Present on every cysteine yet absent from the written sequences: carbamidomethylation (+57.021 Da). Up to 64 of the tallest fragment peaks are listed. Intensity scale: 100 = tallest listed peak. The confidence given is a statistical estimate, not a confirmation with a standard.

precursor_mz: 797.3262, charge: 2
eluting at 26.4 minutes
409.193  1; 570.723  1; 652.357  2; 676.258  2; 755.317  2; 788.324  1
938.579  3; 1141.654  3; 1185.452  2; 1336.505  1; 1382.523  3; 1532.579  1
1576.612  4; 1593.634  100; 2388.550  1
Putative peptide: KECEEYCSVMMK (prob. 0.90)
PTMs: only the fixed ones
Molecular formula: C64H104N16O23S4
Precursor mass error: +2.2 ppm
Residues the ladder does not order: K1-E2, C3-E5, C7-V9, M10-K12
Annotation:
409.193  1 y3; 570.723  1 ?; 652.357  2 ?; 676.258  2 b5; 755.317  2 y6; 788.324  1 parent-H2O(2+)
938.579  3 ?; 1141.654  3 ?; 1185.452  2 b9; 1336.505  1 y10; 1382.523  3 ?; 1532.579  1 ?
1576.612  4 ?; 1593.634  100 parent; 2388.550  1 ?

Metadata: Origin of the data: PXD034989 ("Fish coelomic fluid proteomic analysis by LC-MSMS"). Digest: trypsin. The mass spectrometer was timsTOF Pro.